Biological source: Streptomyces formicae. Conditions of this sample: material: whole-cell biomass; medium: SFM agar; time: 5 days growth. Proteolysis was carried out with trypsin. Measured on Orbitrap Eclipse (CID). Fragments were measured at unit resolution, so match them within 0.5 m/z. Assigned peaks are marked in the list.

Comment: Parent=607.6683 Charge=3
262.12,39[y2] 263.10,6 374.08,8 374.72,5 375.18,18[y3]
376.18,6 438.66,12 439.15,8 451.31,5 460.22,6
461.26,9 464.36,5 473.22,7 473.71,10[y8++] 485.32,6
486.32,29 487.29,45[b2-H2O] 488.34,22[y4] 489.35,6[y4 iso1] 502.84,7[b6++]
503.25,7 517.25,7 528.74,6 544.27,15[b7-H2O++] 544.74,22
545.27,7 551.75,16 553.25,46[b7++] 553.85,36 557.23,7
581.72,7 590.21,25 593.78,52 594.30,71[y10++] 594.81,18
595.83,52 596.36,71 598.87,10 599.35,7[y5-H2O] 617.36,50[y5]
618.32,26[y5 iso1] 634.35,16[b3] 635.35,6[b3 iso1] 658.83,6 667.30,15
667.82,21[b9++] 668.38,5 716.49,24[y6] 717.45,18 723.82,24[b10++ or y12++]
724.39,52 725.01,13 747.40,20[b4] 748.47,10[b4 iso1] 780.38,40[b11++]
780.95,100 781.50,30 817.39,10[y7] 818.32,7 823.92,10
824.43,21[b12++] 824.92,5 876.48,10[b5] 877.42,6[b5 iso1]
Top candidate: [+304.2071]-AEEIEQTVEILSR
Reliability: confident, 99%
Elemental formula: C72[13C]7H134N18[15N]2O28; Monoisotopic mass: 1819.9852 Da; Bond coverage: 10 of 12; From protein: ATP-dependent Clp protease ATP-binding subunit ClpA (KY5_7762c, A0A291QLR8); Residues: 217-229; Neutral mass: 1819.983 Da